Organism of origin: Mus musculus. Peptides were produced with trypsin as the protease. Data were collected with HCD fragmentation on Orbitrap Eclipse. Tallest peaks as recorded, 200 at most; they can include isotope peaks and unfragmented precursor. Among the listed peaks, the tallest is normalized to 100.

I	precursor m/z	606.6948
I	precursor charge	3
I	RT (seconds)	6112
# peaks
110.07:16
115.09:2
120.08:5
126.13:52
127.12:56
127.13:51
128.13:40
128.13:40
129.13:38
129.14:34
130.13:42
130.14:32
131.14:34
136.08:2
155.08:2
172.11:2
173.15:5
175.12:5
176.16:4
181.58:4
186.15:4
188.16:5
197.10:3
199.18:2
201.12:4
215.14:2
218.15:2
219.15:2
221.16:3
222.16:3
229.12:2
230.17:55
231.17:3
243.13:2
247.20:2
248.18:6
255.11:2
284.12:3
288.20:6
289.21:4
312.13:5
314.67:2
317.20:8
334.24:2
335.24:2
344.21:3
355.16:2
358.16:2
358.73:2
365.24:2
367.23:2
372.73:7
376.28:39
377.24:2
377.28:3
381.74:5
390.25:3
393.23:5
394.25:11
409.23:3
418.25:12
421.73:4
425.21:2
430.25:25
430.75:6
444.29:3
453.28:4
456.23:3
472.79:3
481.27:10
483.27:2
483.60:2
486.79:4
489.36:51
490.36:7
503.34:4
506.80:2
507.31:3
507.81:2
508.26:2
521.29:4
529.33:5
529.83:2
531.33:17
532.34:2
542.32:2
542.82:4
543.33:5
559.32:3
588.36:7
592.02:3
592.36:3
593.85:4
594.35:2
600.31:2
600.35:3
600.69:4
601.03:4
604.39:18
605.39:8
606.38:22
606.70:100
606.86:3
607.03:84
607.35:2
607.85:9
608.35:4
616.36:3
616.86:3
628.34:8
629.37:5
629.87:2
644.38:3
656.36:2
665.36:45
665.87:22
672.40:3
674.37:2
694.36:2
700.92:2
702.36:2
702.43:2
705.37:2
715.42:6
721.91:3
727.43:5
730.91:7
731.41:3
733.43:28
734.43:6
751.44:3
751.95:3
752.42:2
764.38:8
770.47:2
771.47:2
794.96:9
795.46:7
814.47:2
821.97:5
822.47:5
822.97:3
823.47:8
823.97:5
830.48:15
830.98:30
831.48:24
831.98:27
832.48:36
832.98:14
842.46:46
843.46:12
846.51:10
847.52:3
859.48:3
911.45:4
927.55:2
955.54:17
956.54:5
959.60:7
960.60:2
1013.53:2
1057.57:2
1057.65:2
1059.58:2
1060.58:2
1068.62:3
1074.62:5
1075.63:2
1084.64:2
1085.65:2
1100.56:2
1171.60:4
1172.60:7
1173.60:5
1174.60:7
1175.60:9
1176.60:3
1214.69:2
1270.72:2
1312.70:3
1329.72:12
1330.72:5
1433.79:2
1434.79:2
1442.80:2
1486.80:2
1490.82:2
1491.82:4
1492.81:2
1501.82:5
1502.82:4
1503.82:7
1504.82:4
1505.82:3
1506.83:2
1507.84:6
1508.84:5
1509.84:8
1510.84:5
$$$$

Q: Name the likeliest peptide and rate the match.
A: [TMT6plex]-STIGRDLIEDLK[TMT6plex]
Assignment confidence: 0.99

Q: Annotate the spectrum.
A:
606.70	precursor³⁺
607.03	precursor³⁺+i
127.12	tag reporter
230.17	cleaved tag
126.13	tag reporter
489.36	y_2
127.13	tag reporter
842.46	b_6-NH3
665.36	b_10²⁺
130.13	tag reporter
128.13	tag reporter
128.13	tag reporter
376.28	y_1
129.13	tag reporter
129.14	tag reporter
131.14	tag reporter
130.14	tag reporter
733.43	y_4
430.25	b_6²⁺
665.87	b_10²⁺+i
604.39	y_3
531.33	b_3
955.54	b_7-NH3
843.46	b_6-NH3+i
418.25	b_2
1329.72	b_10
846.51	y_5
317.20	b_1
605.39	y_3+i
490.36	y_2+i
959.60	y_6
588.36	b_4
372.73	b_5²⁺
734.43	y_4+i
715.42	y_4-H2O
430.75	b_6²⁺+i
727.43	b_5-NH3
1330.72	b_10+i
1074.62	y_7
956.54	b_7-NH3+i
543.33	b_8²⁺
421.73	b_6-NH3²⁺
486.79	b_7²⁺
601.03	precursor-H2O³⁺+i
503.34	a_3
201.12	int DL-CO
600.69	precursor-H2O³⁺
231.17	cleaved tag+i
721.91	b_11²⁺
377.28	y_1+i
847.52	y_5+i
859.48	b_6
751.95	y_11²⁺+i
390.25	a_2
751.44	y_11²⁺
1068.62	b_8-NH3
1312.70	b_10-NH3
644.38	y_9²⁺
532.34	b_3+i
1214.69	b_9
700.92	y_10²⁺
1075.63	y_7+i
215.14	int TI
960.60	y_6+i
229.12	int DL
656.36	b_10-H2O²⁺
1442.80	b_11
1270.72	y_9-NH3
243.13	int IE
358.16	int IED

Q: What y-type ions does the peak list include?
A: y1, y2, y3, y4, y5, y6, y7, y9, y10 and y11.

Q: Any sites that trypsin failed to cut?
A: After R5; 1 in total.